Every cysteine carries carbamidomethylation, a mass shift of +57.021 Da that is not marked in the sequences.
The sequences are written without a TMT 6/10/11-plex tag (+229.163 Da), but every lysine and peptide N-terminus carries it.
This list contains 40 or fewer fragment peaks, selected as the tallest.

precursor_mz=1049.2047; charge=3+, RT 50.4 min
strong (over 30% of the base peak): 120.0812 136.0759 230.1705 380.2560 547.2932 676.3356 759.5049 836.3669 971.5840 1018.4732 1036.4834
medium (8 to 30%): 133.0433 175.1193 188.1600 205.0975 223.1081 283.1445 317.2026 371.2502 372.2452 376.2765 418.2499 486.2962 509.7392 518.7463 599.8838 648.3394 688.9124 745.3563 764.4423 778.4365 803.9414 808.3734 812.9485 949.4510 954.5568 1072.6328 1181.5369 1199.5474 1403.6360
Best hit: no reliable match
Measured neutral mass: 3144.592 Da

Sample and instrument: Sample: Mus musculus. Recorded for this sample: strain: C57BL/6 background; material: tibialis anterior muscle; health: mixed: healthy and Duchenne muscular dystrophy models; time: 16 weeks of age; multiplexed genotypes: wild type, mdx, mdx52 (3 mice each); fraction: IEF fraction 55. Digested with trypsin. Recorded with HCD fragmentation (instrument: Q Exactive).